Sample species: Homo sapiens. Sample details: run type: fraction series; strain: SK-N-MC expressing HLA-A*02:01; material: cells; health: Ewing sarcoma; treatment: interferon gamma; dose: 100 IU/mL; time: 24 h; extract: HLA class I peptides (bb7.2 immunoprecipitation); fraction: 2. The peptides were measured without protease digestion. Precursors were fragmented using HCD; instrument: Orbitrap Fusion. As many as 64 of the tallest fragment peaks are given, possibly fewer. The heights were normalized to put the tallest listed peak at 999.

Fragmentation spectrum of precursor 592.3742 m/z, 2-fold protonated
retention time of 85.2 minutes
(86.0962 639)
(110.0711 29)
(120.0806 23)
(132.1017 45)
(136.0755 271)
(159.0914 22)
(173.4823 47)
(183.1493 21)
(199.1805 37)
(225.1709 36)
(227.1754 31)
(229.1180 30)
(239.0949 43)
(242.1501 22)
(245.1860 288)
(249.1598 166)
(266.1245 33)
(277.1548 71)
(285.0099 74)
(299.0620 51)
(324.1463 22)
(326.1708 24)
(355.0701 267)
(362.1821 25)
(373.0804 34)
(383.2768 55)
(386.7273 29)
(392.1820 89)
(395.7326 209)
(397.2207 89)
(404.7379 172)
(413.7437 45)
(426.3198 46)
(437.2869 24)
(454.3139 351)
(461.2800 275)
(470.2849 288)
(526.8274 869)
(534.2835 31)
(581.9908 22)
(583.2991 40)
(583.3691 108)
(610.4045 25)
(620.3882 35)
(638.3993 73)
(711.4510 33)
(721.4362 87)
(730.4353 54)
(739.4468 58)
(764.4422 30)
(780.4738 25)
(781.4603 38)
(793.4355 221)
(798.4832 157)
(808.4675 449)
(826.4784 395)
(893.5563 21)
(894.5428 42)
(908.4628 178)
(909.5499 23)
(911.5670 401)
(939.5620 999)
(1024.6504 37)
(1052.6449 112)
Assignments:
132.1017	y_1 +L
245.1860	y_2 +L
730.4353	y_7
383.2768	b_3 +RLL
454.3139	b_4 +A
638.3993	b_6 +PS
739.4468	b_7 +T
826.4784	b_8 +S
413.7437	b_8²⁺
939.5620	b_9 +L
470.2849	b_9²⁺
1052.6449	b_10 +L
526.8274	b_10²⁺
227.1754	y_2-H2O
437.2869	b_4-NH3
620.3882	b_6-H2O
721.4362	b_7-H2O
808.4675	b_8-H2O
404.7379	b_8-H2O²⁺
461.2800	b_9-H2O²⁺
426.3198	a_4
610.4045	a_6
711.4510	a_7
798.4832	a_8
911.5670	a_9
1024.6504	a_10
583.3691	p-H2O²⁺
86.0962	L/I immonium
Suggested sequence: RLLAPSTSLLL
Confidence: 0.99
Alternative assignments: -
Calculated monoisotopic mass: 1182.7336 Da
Precursor error: +0.2 ppm
Matched intensity: 72%
Bond coverage: 7 of 10
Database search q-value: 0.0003
Precursor neutral mass: 1182.734 Da
Order taken from the database: R1-L3, P5-S6
Apparently also in the isolation window: YLDPLWHQL, charge 2, m/z 592.81; its peaks: b_2 277.1548, b_3 392.1820, y_3 397.2207, y_4 583.2991, y_6 793.4355, y_7 908.4628